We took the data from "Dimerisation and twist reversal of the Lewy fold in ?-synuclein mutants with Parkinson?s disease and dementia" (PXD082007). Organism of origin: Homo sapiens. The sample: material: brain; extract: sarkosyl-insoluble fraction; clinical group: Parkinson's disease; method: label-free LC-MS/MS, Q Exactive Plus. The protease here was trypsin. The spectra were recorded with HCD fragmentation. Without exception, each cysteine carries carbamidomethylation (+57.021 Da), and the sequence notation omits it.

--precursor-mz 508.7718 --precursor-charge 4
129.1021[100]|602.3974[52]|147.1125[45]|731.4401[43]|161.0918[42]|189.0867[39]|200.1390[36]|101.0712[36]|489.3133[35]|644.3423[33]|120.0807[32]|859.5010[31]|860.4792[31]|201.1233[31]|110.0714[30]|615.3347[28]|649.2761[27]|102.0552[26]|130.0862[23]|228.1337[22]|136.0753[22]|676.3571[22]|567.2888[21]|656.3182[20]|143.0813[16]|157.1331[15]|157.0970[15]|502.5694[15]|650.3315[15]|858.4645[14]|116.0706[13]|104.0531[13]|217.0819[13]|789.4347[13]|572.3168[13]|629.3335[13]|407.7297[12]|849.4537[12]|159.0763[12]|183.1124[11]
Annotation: 147.1125 = y1 | 489.3133 = y4 | 602.3974 = y5 | 731.4401 = y6 | 859.5010 = y7 | 572.3168 = y14+++ | 615.3347 = y15+++ | 644.3423 = y16+++ | 189.0867 = b2 | 129.1021 = y1-H2O | 130.0862 = y1-NH3 | 849.4537 = y14-NH3++ | 161.0918 = a2 | 101.0712 = immonium Q | 102.0552 = immonium E
Peptide: TSEEERISLQQELSRVK (0.99)
Calculated monoisotopic mass: 2031.0596 Da
Precursor error: -0.8 ppm
Bonds covered: 8 of 16
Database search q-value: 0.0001
From protein: Golgin subfamily A member 4 (GOLGA4, Q13439)
Position in protein: 447-463
Taxon: Homo sapiens